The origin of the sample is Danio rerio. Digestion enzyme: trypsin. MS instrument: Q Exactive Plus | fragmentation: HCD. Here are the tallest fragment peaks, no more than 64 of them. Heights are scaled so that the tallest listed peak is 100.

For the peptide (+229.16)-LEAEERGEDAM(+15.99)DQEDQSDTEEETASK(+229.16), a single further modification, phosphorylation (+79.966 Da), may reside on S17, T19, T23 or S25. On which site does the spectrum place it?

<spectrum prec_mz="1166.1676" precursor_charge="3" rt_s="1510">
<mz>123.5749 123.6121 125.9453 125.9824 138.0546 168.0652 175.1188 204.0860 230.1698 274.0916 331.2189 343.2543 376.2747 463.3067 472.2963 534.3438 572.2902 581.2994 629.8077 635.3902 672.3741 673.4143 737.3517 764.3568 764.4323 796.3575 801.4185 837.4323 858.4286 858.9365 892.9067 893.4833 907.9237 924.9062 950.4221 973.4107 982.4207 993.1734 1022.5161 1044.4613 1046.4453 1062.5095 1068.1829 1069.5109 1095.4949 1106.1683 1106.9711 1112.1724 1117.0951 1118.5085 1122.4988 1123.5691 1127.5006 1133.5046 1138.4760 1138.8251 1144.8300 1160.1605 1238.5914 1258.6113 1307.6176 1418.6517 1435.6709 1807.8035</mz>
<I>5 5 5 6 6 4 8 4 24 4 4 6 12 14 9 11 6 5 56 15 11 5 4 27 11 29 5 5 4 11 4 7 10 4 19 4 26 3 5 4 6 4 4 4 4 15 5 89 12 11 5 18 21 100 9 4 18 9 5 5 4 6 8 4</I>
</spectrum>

The modified residue is S17: (+229.16)-LEAEERGEDAM(+15.99)DQEDQS(+79.97)DTEEETASK(+229.16). y8 at 1123.5691 and y9 at 1238.5914 can be matched with the modification on S17, but not with it on T19. Putting the modification on S17 matches y4 at 635.3902, y5 at 764.4323 and y8 at 1123.5691; putting it on T23 does not. ion(s): y2 at 463.3067, y4 at 635.3902 and y8 at 1123.5691 | fits: S17 | does not fit: S25.

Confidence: high, 99%
Assigned peaks: y1 = 376.2747; y2 = 463.3067; y3 = 534.3438; y4 = 635.3902; y5 = 764.4323; y6 = 893.4833; y7 = 1022.5161; y8 = 1123.5691; y9 = 1238.5914; b1 = 343.2543; b2 = 472.2963; b4 = 672.3741; b5 = 801.4185; b8(2+) = 572.2902; b9 = 1258.6113; b9(2+) = 629.8077; b12(2+) = 796.3575; b14(2+) = 924.9062; b15(2+) = 982.4207; b16(2+) = 1046.4453; y10-H3PO4 = 1307.6176; y11-H3PO4 = 1435.6709; y14-H3PO4 = 1807.8035; b15-H2O(2+) = 973.4107; b18-H3PO4(2+) = 1138.4760; parent-H3PO4(3+) = 1133.5046; parent-CH4SO(3+) = 1144.8300; parent-H2O(3+) = 1160.1605; intact tag = 230.1698